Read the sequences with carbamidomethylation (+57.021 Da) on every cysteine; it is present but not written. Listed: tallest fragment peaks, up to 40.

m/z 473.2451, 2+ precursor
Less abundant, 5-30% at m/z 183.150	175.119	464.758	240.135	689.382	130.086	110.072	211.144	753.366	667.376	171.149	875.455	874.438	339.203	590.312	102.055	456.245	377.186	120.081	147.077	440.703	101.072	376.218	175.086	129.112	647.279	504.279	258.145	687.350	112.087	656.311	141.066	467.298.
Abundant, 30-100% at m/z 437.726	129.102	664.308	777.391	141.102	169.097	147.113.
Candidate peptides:
1. APLCQTQK: 99%
Mods: only the fixed ones
Error: +0.7 ppm
Backbone bonds with an ion: 6 of 7
Cleavage: one end was not made by the enzyme
Order not shown by the fragments: T6-Q7
Peak labels: y7²⁺ = 437.726 | y1-H2O = 129.102 | y5 = 664.308 | y6 = 777.391 | a2 = 141.102 | b2 = 169.097 | y1 = 147.113 | int(PL-CO) = 183.150 | y1-NH3 = 130.086 | int(PL) = 211.144 | y7 = 874.438 | immonium Q = 101.072 | y3 = 376.218 | y5-NH3 = 647.279 | y4 = 504.279 | y2-NH3 = 258.145

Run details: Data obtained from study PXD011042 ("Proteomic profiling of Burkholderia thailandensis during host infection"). Organisms in this study: Homo sapiens and Burkholderia thailandensis. Sample details: extract: total lysate (input); fraction: gel band 10. Proteolytic enzyme: trypsin. Measurements were performed with Q Exactive as the instrument.